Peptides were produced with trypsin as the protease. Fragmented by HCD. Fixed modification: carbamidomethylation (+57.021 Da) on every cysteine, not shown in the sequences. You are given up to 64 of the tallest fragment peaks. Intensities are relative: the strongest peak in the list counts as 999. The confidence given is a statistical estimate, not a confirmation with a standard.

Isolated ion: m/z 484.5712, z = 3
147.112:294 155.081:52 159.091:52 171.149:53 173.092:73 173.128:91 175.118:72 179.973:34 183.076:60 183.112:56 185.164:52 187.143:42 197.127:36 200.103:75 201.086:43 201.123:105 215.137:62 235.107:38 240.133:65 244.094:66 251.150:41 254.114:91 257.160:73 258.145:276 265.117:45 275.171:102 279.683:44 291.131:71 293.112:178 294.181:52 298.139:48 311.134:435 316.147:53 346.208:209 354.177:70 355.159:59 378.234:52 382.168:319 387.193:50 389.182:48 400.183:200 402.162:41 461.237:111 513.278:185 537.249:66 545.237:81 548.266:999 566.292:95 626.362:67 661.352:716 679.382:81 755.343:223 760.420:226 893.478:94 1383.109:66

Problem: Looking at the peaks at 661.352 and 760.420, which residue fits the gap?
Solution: gap=99.068; residue=valine (V); residue mass=99.068

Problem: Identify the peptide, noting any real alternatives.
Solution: EAAGAYEVLSDAQK
Reliability: confident

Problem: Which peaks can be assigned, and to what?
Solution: y1 (147.112), y2 (275.171), y3 (346.208), y4 (461.237), y5 (548.266), y6 (661.352), y7 (760.420), b2 (201.086), b5 (400.183), y2-18 (257.160), y2-17 (258.145), b2-18 (183.076), b3-18 (254.114), b4-18 (311.134), b5-18 (382.168), b6-18 (545.237), a2 (173.092), int. LS-28 (173.128), int. LS-18 (183.112), int. AQ (200.103), int. LS (201.123), int. AY (235.107), int. YE-28 (265.117), int. YE (293.112), int. SDAQ (402.162)

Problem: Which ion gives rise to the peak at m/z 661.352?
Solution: The signal at m/z 661.352 corresponds to y6, namely the last 6 residues (LSDAQK), charge 1+.

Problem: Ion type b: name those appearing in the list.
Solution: b2 and b5.

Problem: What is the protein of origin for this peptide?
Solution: Chaperone protein DnaJ (dnaJ, Q6MNG0, Bdellovibrio bacteriovorus), residues 50 to 63.